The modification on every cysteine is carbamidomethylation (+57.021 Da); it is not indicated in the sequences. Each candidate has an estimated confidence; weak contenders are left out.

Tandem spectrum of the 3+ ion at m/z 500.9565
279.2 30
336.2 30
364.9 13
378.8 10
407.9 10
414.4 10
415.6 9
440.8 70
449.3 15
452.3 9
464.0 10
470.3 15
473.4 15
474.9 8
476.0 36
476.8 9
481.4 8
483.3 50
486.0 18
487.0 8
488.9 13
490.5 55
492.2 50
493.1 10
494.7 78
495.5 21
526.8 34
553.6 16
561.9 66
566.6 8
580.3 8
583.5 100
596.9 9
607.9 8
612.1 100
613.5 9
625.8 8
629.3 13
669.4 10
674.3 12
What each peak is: 279.2 y2 +PY; 336.2 y3 +G; 449.3 y4 +I; 674.3 y7 +PGA; 378.8 b7²⁺; 414.4 b8²⁺ +A; 526.8 b11²⁺ +PGA; 583.5 b12²⁺ +I; 612.1 b13²⁺ +G; 440.8 b14³⁺ +P
Peptide: RVISTAKAPGAIGPY, 90%
Mods: none; Molecular formula: C68H113N19O19; Precursor mass error: +1.1 ppm; Explained intensity: 41%; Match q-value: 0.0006; Termini: one end was not made by the enzyme

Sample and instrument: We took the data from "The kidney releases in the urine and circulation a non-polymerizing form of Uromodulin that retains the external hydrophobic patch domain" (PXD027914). This sample is of Homo sapiens origin. Recorded for this sample: method: Orbitrap Fusion Lumos, chymotrypsin digest, CID. For digestion, chymotrypsin was used. Fragmentation mode: CID. Fragments were measured at unit resolution, so match them within 0.5 m/z.